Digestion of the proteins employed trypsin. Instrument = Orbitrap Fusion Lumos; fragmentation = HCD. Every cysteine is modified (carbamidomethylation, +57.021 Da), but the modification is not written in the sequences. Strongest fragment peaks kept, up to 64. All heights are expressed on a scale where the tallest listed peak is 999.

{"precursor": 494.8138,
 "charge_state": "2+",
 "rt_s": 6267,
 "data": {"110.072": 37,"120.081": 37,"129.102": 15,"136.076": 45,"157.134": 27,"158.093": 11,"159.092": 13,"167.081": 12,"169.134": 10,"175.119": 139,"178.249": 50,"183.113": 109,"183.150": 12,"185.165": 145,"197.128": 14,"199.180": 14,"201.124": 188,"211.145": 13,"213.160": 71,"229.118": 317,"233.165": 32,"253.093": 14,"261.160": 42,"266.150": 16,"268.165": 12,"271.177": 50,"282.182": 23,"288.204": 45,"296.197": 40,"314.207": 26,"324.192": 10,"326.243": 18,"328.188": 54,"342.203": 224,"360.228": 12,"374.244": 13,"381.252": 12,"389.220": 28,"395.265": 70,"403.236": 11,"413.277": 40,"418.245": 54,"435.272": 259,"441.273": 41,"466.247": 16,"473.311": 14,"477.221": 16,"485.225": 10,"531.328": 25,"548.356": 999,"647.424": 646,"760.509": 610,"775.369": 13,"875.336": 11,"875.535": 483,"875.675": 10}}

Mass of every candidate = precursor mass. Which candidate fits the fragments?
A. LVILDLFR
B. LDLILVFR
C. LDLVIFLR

LDLVIFLR, option C. b and y ions with a match: 5 for A, 6 for B and 10 for C.

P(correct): 0.99
Identified fragments:
- 548.356: y4
- 647.424: y5
- 760.509: y6
- 875.535: y7
- 229.118: b2
- 435.272: y3
- 342.203: b3
- 201.124: a2
- 185.165: LV-CO internal
- 175.119: y1
- 213.160: LV internal
- 328.188: DLV internal
- 418.245: y3-NH3
- 271.177: y2-NH3
- 288.204: y2
- 261.160: IF internal
- 441.273: b4
- 413.277: a4
- 120.081: imm F
- 233.165: IF-CO internal
- 314.207: a3
- 531.328: y4-NH3
- 326.243: LVI internal
- 473.311: LVIF internal
- 374.244: IFL internal
- 360.228: VIF internal
- 158.093: y1-NH3
- 324.192: b3-H2O